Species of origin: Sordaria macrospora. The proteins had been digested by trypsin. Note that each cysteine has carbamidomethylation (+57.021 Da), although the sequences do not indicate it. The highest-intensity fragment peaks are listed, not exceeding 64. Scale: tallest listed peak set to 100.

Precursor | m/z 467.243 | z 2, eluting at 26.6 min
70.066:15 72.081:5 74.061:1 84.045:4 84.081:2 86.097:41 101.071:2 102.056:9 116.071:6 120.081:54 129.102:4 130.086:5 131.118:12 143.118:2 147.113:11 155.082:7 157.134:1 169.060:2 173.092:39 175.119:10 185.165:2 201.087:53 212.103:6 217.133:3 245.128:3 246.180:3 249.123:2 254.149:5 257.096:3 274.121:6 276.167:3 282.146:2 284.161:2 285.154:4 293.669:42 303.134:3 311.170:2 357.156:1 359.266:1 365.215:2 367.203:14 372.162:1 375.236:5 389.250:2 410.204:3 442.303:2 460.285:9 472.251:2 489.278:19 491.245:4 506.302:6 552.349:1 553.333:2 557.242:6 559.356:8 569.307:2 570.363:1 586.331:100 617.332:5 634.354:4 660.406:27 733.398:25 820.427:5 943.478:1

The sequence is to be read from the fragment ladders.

Precursor: m/z 467.243; charge: 2+; neutral mass: 932.471 Da.

y-ion series, C-terminus onward, starting at 19.018 (water plus a proton):
y1 175.119: +156.101 = R
y2 276.167: +101.048 = T
y3 375.236: +99.069 = V
y4 489.278: +114.042 = N
y5 586.331: +97.053 = P
y6 733.398: +147.067 = F
Gap from the last y ion to MH+: 200.08 = a gap consistent with A + E

What the steps support is [200.08 Da]FPNVTR; they leave the rest open.

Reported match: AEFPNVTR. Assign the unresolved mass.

AE weighs 200.080, for the gap of 200.08.
The whole peptide comes to 932.472 Da, against 932.471 measured.

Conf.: 0.99
Peak identities:
ion	m/z
y5	586.331
imm(F)	120.081
b2	201.087
y5++	293.669
a2	173.092
y6	733.398
y4	489.278
imm(P)	70.066
y6++	367.203
y1	175.119
imm(E)	102.056
PN internal	212.103
y3	375.236
imm(V)	72.081
imm(E-H2O)	84.045
y5-NH3++	285.154
y2	276.167
FP-CO internal	217.133
FP internal	245.128
y5-NH3	569.307
PNV internal	311.170
y4-NH3	472.251
imm(T)	74.061
Probably co-isolated: LCTVATLR/2 at m/z 467.26, with b2 274.121, y3 389.250, y4 460.285, y5 559.356, y6 660.406